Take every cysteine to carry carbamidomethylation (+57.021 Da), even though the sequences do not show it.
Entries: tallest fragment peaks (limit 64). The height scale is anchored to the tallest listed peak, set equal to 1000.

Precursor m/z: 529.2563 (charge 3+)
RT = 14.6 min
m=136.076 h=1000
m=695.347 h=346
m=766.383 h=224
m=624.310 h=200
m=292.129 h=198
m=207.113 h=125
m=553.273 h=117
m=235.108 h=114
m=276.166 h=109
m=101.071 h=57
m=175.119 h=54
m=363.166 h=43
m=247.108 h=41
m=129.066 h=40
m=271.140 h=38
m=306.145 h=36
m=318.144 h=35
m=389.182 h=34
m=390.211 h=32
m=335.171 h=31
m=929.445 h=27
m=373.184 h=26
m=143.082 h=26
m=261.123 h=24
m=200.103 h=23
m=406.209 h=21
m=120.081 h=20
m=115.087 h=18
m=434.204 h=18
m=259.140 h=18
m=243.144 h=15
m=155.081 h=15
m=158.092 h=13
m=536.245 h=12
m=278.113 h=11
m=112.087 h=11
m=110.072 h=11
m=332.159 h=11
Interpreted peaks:
mz,ion
175.119,y1
200.103,b2
271.140,b3
158.092,y1-NH3
243.144,a3
101.071,imm. Q
112.087,imm. R-NH3
136.076,imm. Y
Best candidate: AQATLYYQQSQER (prob. 80%)
Likely also present: GAYAAAYNTR, charge 2, m/z 529.26; its peaks: b2 129.066, y2 276.166, b3 292.129, b4 363.166, y3 390.211, b5 434.204, y4 553.273, y5 624.310, y6 695.347, y7 766.383, y8 929.445

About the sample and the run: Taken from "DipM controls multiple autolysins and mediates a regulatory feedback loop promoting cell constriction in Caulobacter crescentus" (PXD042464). The sample comes from Caulobacter vibrioides. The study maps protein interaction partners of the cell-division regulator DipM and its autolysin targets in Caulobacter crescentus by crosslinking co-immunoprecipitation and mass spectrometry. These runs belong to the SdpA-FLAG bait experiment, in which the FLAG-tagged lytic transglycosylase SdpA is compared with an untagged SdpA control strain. Cleaved with trypsin. Peptides were fragmented with HCD and the spectra were recorded on Q Exactive Plus.